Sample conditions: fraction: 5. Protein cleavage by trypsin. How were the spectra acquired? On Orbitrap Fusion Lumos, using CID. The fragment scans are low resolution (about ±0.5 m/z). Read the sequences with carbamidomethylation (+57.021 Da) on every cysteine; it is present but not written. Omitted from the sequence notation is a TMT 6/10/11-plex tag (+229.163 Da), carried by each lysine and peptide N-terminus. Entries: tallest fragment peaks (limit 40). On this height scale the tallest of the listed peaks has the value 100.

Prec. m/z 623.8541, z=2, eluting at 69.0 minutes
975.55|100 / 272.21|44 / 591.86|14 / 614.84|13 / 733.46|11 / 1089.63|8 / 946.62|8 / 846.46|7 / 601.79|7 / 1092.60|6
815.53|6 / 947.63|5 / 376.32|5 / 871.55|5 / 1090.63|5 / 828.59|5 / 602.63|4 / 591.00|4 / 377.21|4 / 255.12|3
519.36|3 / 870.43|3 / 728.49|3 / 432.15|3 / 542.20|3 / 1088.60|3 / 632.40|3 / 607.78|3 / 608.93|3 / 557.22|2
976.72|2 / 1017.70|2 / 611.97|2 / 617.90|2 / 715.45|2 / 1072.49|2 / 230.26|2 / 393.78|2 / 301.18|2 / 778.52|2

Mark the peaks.
b7 975.55, y2 272.21, precursor-H2O(2+) 614.84, b5 733.46, y8 946.62, b6 846.46, y7 815.53, b6-H2O 828.59, y2-NH3 255.12, b3 519.36, y6 728.49, b2 432.15, b4 632.40, b7 M+1 976.72, b5-H2O 715.45

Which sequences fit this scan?
AMSLTIEPR (secure, 99%)

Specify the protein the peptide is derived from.
CUB domain-containing protein 1 (CDCP1, Q9H5V8), residues 354 to 362.

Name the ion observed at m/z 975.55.
The peak at m/z 975.55 is assigned to b7, which represents the first 7 residues (AMSLTIE), charge 1+.